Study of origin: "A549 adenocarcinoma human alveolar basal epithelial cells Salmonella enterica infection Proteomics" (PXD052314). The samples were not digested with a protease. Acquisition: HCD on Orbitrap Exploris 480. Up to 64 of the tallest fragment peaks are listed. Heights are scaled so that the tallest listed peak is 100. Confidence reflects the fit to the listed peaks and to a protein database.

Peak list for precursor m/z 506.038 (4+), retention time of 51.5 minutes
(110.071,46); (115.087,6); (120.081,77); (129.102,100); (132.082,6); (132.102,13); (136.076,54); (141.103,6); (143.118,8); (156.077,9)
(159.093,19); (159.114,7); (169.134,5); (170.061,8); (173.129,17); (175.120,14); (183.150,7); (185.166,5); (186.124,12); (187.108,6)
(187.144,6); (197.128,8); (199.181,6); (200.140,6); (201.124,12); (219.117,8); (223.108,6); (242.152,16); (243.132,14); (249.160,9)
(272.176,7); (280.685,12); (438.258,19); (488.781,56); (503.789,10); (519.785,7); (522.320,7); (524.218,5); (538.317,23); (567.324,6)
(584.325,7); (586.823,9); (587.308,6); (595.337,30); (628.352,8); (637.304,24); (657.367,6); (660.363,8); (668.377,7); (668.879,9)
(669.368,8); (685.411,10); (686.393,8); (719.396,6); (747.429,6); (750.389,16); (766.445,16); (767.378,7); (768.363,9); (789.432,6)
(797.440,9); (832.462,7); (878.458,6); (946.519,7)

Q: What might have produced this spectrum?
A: WLKGVTFNVTTVDTKRR 99%

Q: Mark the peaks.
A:
120.081,immonium F
159.093,immonium W
175.120,y1
272.176,a2
280.685,y4++
438.258,y7++
488.781,y8++
538.317,y9++
567.324,b5-NH3
586.823,y10-NH3++
595.337,y10++
660.363,y11-NH3++
668.377,b6-NH3
668.879,y11++
685.411,b6
719.396,y12++
797.440,y14++
946.519,b8

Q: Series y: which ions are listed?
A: y1, y4, y7, y8, y9, y10, y11, y12 and y14.

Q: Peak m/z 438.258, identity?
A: The ion y7++ accounts for m/z 438.258: the last 7 residues (TVDTKRR), charge 2+.

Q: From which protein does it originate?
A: Chloride intracellular channel protein 1 (CLIC1, O00299, Homo sapiens), residues 35 to 51.